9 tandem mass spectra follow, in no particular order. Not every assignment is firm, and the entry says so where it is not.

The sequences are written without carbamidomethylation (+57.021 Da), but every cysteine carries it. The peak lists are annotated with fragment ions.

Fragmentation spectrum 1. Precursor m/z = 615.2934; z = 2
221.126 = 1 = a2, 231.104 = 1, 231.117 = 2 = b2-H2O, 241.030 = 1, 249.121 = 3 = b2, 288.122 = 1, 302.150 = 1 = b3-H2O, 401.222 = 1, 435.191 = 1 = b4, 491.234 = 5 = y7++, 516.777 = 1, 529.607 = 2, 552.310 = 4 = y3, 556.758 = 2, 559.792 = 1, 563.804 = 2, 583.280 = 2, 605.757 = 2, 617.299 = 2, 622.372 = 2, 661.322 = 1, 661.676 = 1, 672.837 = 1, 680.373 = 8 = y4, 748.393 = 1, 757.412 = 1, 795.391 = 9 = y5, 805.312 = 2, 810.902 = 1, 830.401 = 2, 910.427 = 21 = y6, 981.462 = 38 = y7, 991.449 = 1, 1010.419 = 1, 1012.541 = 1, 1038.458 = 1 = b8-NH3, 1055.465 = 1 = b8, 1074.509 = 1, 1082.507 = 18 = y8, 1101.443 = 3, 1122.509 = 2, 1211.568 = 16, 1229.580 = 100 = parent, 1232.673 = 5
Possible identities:
#1 FTADDQYK[hydroxyisobutyryl]R (strong)
Modifications: hydroxyisobutyrylation on K8
Matched intensity: 78%
Taxon: Mus musculus
Order not fixed by the main ion series: Y7-K8

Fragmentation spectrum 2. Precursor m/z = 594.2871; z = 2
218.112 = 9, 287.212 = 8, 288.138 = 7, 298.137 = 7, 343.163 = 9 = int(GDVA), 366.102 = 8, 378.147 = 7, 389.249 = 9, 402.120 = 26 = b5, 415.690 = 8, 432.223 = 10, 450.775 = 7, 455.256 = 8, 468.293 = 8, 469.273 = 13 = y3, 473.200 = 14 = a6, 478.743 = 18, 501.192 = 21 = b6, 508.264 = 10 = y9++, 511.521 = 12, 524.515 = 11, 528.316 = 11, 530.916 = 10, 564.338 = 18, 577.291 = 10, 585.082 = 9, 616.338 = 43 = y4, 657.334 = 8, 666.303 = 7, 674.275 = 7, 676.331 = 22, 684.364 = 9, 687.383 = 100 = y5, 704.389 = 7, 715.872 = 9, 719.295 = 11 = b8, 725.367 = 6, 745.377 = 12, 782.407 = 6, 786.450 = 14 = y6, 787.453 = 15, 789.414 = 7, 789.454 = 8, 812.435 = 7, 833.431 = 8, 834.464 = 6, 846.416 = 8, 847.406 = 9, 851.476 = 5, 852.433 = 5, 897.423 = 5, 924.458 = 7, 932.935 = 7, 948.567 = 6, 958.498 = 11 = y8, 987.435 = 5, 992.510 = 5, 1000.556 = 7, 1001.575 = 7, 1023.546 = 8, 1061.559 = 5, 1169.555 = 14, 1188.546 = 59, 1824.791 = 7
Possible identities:
#1 DGGGDVAFVK[hydroxyisobutyryl]H (strong)
Modifications: hydroxyisobutyrylation on K10
Matched intensity: 35%
Order not fixed by the main ion series: D1-G2, G4-D5, V9-H11

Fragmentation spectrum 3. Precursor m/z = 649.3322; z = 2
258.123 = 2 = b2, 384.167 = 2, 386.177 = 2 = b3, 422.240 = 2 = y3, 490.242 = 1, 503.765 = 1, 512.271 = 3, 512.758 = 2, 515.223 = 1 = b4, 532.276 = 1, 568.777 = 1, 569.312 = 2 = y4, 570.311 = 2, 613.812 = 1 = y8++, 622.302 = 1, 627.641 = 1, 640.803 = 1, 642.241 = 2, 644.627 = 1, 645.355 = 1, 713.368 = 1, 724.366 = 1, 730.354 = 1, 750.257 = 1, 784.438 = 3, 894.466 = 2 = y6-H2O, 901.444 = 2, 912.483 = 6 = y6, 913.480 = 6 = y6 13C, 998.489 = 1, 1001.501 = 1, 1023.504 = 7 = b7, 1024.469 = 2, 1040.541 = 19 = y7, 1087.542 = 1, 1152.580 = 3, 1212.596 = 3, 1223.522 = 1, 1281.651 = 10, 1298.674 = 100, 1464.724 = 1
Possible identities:
#1 AWQEK[hydroxyisobutyryl]FFQK (strong)
Modifications: hydroxyisobutyrylation on K5
Matched intensity: 24%
Taxon: Mus musculus
Order not fixed by the main ion series: Q8-K9

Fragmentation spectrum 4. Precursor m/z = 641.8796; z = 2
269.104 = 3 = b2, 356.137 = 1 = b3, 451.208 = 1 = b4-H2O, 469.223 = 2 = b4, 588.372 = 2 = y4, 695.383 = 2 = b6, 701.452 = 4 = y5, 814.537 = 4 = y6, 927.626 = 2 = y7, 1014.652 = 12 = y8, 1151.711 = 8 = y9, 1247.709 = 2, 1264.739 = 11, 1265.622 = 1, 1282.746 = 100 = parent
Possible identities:
#1 MHSLLIK[hydroxyisobutyryl]NLK (strong)
Modifications: hydroxyisobutyrylation on K7
Matched intensity: 91%
Taxon: Mus musculus
Order not fixed by the main ion series: K7-K10

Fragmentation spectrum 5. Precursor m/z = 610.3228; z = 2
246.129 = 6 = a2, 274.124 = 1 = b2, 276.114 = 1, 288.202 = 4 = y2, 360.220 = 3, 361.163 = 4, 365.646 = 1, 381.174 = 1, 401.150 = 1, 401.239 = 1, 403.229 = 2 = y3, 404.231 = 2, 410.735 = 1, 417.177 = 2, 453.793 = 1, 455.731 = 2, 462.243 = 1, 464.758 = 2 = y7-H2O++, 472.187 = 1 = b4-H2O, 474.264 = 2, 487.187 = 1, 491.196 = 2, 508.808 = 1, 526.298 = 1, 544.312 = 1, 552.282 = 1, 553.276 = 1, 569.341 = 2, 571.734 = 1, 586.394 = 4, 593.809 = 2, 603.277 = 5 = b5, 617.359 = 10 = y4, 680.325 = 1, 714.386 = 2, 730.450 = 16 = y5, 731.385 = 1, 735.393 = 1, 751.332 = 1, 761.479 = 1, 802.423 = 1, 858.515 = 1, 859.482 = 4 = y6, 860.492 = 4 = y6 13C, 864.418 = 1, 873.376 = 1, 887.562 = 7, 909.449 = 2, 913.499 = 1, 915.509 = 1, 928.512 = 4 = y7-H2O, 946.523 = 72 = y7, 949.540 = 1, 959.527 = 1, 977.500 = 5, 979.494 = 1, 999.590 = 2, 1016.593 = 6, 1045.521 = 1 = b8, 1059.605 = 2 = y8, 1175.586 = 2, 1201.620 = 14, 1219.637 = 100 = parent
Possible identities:
#1 CISELK[hydroxyisobutyryl]DIR (strong)
Modifications: hydroxyisobutyrylation on K6
Matched intensity: 70%
Taxon: Mus musculus
Order not fixed by the main ion series: none

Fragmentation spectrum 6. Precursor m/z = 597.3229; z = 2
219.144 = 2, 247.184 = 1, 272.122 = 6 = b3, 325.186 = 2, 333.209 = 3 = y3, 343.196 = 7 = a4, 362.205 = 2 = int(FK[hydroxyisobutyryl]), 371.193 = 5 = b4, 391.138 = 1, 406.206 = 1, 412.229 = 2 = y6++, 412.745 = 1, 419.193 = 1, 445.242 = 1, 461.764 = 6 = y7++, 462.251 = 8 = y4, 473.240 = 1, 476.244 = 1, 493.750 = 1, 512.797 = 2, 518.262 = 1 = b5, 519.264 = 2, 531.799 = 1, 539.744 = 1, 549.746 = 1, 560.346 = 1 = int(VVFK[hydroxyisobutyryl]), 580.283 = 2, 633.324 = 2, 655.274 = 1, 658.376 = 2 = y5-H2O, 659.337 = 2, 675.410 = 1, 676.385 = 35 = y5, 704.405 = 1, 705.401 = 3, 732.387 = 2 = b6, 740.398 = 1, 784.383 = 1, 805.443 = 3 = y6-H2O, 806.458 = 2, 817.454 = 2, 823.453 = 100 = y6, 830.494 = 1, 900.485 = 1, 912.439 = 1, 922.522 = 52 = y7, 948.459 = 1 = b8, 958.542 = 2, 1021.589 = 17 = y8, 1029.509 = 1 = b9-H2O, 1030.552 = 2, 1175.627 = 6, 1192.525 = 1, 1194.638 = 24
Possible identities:
#1 GDVVFK[hydroxyisobutyryl]ESVK (strong)
Modifications: hydroxyisobutyrylation on K6
Matched intensity: 76%
Taxon: Mus musculus
Order not fixed by the main ion series: G1-D2, V9-K10

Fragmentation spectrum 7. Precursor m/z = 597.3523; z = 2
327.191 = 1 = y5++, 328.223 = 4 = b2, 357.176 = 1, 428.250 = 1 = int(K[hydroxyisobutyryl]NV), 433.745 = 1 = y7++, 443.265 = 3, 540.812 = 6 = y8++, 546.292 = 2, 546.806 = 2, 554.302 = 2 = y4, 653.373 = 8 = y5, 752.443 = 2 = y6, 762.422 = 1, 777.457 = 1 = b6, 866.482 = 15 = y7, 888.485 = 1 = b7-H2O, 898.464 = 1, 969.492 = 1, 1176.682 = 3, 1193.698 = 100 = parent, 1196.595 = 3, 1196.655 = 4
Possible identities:
#1 IK[hydroxyisobutyryl]NVVHELR (strong)
Modifications: hydroxyisobutyrylation on K2
Matched intensity: 87%
Taxon: Mus musculus
Order not fixed by the main ion series: E7-R9

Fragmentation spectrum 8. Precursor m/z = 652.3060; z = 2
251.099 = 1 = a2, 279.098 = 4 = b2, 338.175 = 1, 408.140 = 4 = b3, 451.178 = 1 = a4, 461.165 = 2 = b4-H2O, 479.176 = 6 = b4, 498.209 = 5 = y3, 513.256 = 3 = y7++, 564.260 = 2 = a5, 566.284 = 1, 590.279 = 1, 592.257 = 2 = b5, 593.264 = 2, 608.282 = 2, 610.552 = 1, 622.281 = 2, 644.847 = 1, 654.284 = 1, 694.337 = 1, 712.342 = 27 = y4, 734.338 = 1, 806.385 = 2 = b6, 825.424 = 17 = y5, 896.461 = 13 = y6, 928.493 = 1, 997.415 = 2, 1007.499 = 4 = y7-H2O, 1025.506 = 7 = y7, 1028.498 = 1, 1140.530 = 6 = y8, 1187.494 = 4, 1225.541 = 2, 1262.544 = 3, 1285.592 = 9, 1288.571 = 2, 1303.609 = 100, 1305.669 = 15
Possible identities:
#1 YDEAIK[hydroxyisobutyryl]CYR (strong)
Modifications: hydroxyisobutyrylation on K6
Matched intensity: 40%
Order not fixed by the main ion series: C7-R9

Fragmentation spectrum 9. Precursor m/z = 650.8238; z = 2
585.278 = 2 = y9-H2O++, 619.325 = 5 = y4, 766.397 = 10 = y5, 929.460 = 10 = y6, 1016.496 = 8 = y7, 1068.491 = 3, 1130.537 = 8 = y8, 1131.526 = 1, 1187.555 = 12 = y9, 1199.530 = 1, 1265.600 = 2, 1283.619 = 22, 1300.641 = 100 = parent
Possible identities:
#1 IGNSYFK[hydroxyisobutyryl]EEK (moderate)
#2 IGNSYFKEEK[hydroxyisobutyryl] (very weak)
Too few site-determining ions to place the modification firmly.
Taxon: Mus musculus

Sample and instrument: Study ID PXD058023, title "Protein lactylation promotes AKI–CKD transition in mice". Species of origin: Mus musculus. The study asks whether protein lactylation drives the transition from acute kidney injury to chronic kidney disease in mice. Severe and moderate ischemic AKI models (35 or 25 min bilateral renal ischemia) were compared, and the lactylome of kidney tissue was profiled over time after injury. Kidney tissue ground in liquid nitrogen and lysed in 8 M urea with deacetylase inhibitors (NAM, TSA). Proteins reduced with DTT, alkylated with iodoacetamide and digested with trypsin. Lactyl-lysine peptides enriched, analysed by LC-MS/MS on a timsTOF Pro. Proteins were cut into peptides with trypsin. The spectra were recorded on timsTOF Pro. Where isotope peaks gave a fragment's charge, it was converted to its singly charged m/z.